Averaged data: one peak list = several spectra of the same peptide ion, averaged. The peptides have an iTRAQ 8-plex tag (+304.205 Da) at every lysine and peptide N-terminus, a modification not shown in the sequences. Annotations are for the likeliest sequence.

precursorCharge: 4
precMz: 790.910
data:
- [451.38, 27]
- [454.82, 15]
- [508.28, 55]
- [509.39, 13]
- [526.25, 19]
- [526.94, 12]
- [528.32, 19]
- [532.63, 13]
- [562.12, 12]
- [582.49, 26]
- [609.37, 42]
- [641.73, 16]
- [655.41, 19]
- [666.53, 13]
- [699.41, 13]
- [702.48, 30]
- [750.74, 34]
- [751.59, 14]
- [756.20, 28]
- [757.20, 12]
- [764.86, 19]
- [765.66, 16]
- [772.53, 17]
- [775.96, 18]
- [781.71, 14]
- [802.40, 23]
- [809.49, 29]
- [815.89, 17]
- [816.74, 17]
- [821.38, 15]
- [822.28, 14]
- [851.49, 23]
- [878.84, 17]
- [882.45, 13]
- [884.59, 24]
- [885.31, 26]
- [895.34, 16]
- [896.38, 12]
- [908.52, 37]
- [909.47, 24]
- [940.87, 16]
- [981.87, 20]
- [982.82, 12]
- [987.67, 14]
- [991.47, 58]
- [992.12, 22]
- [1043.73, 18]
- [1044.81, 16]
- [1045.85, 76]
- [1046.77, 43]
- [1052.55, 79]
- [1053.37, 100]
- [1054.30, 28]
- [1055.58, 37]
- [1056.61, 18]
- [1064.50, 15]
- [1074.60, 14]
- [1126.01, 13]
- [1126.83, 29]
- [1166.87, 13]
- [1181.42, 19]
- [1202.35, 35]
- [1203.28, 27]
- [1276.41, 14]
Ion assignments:
  451.38 y1
  508.28 y2
  509.39 y2 13C
  609.37 y3
  809.49 b4
  815.89 b11^2
  908.52 b5
  909.47 b5 13C
  1045.85 b15^2
  1052.55 y8-H2O
  1053.37 y17^2
  1055.58 b6
  1056.61 b6 13C
  1074.60 b16^2
Candidate: VLYEVFPMSFLMEQ(+0.98)AGGQ(+0.98)AFTGK
P(correct): 0.90
Alternatives: nothing close
Modified residues: deamidation on Q14 and deamidation on Q18 | Cleavages seen: 9 of 22 | From protein: Fructose-1,6-bisphosphatase, cytosolic (CYFBP, Q9MA79) | Protein's organism: Arabidopsis thaliana

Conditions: organism=Arabidopsis thaliana. Which fragmentation method? CID. MS2 resolution: low (0.5 m/z tolerance).